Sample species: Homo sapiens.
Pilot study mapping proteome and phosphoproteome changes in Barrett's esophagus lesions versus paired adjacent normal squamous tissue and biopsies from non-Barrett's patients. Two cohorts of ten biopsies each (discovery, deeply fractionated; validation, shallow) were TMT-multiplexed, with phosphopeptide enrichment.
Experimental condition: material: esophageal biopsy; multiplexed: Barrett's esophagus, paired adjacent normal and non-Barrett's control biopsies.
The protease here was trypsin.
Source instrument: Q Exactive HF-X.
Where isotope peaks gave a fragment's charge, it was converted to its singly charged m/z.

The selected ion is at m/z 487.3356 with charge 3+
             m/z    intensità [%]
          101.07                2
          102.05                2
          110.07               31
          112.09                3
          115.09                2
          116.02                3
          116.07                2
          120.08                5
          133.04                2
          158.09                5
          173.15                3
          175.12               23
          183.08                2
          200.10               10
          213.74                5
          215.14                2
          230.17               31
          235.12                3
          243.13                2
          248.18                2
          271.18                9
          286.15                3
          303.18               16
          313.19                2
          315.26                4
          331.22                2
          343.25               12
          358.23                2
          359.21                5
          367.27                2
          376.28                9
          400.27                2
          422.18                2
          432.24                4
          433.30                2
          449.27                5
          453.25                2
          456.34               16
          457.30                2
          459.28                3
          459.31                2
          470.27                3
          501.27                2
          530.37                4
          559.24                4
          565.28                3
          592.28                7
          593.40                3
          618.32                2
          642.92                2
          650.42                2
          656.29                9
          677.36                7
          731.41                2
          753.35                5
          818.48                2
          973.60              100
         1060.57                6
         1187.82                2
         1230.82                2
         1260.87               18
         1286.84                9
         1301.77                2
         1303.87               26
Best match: QAK[TMT6plex]AVK[TMT6plex]K[TMT6plex]
Estimated probability: 35%
Also possible: none in contention
Measured neutral mass: 1458.985 Da
Interpreted peaks: a1 (101.07), b2-NH3 (183.08), b2 (200.10), cleaved tag (230.17), y2++ (367.27), y1 (376.28)